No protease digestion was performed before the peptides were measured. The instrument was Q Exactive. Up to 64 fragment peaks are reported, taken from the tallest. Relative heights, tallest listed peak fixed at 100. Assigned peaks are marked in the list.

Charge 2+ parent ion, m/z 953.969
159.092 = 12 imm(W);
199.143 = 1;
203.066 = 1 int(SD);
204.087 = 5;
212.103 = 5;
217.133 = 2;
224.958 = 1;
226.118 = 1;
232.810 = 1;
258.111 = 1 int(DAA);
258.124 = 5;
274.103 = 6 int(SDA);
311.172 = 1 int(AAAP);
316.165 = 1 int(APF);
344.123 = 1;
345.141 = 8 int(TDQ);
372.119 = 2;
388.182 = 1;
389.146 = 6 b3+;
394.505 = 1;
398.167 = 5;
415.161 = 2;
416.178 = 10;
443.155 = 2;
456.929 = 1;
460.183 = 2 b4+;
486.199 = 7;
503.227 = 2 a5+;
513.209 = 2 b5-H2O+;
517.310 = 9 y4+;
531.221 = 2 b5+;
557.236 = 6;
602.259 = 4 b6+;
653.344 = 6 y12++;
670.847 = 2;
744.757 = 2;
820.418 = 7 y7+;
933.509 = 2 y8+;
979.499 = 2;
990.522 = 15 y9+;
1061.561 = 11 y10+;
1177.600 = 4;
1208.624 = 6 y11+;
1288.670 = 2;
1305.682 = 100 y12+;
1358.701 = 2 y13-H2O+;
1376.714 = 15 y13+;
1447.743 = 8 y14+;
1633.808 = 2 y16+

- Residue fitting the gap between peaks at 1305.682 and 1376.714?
  Gap of 71.032 observed, consistent with residue mass 71.037 for alanine (A).

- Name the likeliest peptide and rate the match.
  #1 WSDAAAPFAGLSTDQTLR: confident, 99%

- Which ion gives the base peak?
  Ion y12+ is the peak at m/z 1305.682: the last 12 residues (PFAGLSTDQTLR), charge 1+.

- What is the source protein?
  L-amino-acid oxidase (Il4i1, O09046, Mus musculus), residues 397 to 414.

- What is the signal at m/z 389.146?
  Assignment for m/z 389.146: b3+, i.e. the first 3 residues (WSD), charge 1+.